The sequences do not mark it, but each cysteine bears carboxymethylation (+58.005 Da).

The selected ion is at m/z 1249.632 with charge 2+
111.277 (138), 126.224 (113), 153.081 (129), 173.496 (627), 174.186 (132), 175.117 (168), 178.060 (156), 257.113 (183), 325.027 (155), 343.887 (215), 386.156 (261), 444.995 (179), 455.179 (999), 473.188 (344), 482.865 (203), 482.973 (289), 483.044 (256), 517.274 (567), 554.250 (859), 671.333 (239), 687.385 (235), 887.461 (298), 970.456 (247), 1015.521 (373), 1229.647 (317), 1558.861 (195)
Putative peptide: [+27.9949]-VEESVVNQGWITLQEAGINLDR (probable)
Modifications: formylation on the N-terminus
Formula: C108H172N30O38
Theoretical neutral mass: 2497.2449 Da
Intensity explained: 65%
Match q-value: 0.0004
From protein: Bifunctional ligase/repressor BirA (birA, P06709)
Protein positions: 214-235
Observed mass: 2497.249 Da
Residues the ladder does not order: V1-E2, N7-G9, W10-I11, T12-L13, E15-A16, G17-I18, N19-D21
Labelled peaks: 175.117 -> y(1) | 257.113 -> b(2) | 386.156 -> b(3) | 455.179 -> b(4)-H2O | 473.188 -> b(4) | 517.274 -> y(4) | 554.250 -> b(5)-H2O | 671.333 -> b(6) | 687.385 -> y(6) | 887.461 -> y(8) | 970.456 -> b(9) | 1015.521 -> y(9) | 1229.647 -> y(11)

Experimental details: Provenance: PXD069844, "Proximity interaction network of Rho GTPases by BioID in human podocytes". Species of origin: Homo sapiens. Sample conditions: material: immortalized podocytes, streptavidin pulldown; treatment: BioID bait Rac1; genotype: nucleotide-free mutant. Digestion was done with trypsin. Note that the instrument was Orbitrap Fusion.